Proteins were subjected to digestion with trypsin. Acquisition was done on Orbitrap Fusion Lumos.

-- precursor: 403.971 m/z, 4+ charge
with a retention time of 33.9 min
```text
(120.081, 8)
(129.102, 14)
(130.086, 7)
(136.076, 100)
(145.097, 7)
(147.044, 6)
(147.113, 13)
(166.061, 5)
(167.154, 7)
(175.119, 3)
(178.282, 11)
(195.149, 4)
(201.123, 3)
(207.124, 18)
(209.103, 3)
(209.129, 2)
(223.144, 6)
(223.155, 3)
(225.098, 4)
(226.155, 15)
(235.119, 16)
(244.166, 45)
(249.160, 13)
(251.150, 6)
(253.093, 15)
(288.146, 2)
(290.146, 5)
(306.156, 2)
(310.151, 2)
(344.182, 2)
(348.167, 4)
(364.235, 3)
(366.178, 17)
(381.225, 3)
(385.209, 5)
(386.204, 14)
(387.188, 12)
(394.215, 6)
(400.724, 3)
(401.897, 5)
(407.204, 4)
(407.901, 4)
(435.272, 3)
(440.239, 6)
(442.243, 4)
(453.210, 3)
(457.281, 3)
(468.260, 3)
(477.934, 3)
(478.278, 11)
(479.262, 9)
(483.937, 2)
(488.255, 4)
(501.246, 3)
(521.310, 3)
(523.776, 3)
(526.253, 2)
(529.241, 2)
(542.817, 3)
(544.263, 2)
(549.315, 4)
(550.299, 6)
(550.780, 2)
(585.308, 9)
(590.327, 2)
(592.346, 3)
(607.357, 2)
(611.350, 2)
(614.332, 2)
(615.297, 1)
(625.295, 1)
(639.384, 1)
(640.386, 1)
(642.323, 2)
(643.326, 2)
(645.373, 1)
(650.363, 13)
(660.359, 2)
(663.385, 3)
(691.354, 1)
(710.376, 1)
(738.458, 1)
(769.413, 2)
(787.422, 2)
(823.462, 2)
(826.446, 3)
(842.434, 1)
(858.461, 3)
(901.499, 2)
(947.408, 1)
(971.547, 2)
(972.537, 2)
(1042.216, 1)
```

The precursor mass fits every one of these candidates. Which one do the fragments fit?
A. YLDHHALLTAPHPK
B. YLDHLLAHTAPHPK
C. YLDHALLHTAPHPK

Choose B, YLDHLLAHTAPHPK.

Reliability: very high, 99%
Fragment ions: Imm-Y = 136.076, y2 = 244.166, int. PH-CO = 207.124, int. LDH = 366.178, int. PH = 235.119, int. DH = 253.093, y2-H2O = 226.155, y1-H2O = 129.102, y6 = 650.363, y1 = 147.113, a2 = 249.160, y4 = 478.278, int. LDHL = 479.262, y1-NH3 = 130.086, y7++ = 394.215, int. HL = 251.150, y7-H2O++ = 385.209, int. HTAP = 407.204, y5 = 549.315, int. DH-CO = 225.098, y11+++ = 407.901, a4 = 501.246, int. AH = 209.103, b9-H2O++ = 523.776, int. HL-CO = 223.155, y8 = 858.461, y10++ = 542.817, y3 = 381.225, b7 = 826.446, int. HLL = 364.235, int. HLLA = 435.272, y11++ = 611.350, y7 = 787.422, b4 = 529.241, y13+++ = 483.937, int. APH = 306.156, int. AHT = 310.151, y9 = 971.547, a5 = 614.332, b5 = 642.323, y7-H2O = 769.413